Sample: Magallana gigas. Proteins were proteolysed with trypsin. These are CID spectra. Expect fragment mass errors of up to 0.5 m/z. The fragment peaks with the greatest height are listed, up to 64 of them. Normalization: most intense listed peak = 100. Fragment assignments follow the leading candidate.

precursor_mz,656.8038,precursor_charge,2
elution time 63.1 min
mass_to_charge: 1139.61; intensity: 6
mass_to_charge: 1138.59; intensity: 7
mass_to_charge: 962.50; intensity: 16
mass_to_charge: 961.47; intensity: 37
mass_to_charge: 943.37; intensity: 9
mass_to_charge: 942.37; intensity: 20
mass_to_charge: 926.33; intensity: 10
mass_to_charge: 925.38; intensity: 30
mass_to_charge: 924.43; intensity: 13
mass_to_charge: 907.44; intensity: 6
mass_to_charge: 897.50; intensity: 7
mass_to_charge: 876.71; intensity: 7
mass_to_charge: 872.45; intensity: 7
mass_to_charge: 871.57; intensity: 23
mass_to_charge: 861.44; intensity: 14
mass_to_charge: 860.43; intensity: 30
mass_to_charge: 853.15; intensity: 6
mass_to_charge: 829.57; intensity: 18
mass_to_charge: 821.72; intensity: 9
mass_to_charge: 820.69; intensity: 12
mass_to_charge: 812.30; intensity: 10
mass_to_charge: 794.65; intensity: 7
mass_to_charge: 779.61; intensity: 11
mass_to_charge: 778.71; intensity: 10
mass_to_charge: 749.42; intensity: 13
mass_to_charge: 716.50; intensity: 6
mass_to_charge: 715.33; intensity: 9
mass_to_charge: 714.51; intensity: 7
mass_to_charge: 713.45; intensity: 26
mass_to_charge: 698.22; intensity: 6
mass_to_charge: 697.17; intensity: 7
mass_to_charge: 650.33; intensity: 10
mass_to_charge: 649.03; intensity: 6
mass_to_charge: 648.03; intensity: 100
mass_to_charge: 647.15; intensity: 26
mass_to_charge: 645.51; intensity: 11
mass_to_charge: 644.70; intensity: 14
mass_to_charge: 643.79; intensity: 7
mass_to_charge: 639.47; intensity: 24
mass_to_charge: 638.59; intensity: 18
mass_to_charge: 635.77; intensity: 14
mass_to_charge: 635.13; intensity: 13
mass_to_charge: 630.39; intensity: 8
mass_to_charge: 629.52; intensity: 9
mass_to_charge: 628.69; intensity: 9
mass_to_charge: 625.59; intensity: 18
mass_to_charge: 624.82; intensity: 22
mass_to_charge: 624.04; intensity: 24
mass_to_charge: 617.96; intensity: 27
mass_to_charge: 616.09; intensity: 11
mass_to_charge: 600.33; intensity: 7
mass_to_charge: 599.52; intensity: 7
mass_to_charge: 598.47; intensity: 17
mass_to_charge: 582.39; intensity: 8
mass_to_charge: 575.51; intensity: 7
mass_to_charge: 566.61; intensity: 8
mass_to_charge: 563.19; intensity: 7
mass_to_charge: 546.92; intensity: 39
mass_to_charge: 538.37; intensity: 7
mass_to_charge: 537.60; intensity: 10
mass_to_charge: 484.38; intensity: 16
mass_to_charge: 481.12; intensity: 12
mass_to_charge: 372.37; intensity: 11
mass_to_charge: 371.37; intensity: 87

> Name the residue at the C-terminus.
R, that is, arginine.

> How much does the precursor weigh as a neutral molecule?
It is 1311.593 Da, since (m/z − 1.00728) × 2 gives that value.

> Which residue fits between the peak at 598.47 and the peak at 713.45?
The residue matching the gap of 114.98 is aspartate (D), residue mass 115.03.

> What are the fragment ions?
371.37 = y3 | 372.37 = y3 M+1 | 484.38 = y4 | 546.92 = y9 2+ | 575.51 = y10 2+ | 582.39 = b5-H2O | 598.47 = y5 | 599.52 = y5 M+1 | 600.33 = b5 | 648.03 = precursor-H2O 2+ | 697.17 = b6-H2O | 713.45 = y6 | 714.51 = y6 M+1 | 715.33 = b6 | 812.30 = b7-NH3 | 860.43 = y7 | 861.44 = y7 M+1 | 924.43 = b8-H2O | 925.38 = b8-NH3 | 926.33 = b8-NH3 M+1 | 942.37 = b8 | 943.37 = b8 M+1 | 961.47 = y8 | 962.50 = y8 M+1 | 1138.59 = b10 | 1139.61 = b10 M+1

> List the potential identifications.
#1 YGMTM[Oxidation]DNLPVR, 0.99